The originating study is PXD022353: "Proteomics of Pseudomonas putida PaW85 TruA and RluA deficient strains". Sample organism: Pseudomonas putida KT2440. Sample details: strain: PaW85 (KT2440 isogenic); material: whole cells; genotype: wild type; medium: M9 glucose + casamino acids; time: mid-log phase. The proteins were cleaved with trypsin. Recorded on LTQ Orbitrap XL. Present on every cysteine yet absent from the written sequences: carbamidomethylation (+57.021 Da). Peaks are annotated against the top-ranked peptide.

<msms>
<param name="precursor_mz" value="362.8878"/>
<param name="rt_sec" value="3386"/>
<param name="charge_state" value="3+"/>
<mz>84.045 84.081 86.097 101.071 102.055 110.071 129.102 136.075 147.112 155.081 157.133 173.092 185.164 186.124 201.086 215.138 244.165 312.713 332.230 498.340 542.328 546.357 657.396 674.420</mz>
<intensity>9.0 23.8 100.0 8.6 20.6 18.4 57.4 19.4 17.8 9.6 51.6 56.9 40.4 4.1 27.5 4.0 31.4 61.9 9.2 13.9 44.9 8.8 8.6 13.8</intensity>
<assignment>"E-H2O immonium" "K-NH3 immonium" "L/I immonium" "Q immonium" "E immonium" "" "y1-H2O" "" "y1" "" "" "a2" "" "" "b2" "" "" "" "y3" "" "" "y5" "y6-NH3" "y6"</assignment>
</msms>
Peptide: AELVQTIGKK
Estimated probability: 99%
Next best: none found
Formula: C48H87N13O15
Explained intensity: 55%
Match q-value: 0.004
Species: Pseudomonas putida
Precursor neutral mass: 1085.642 Da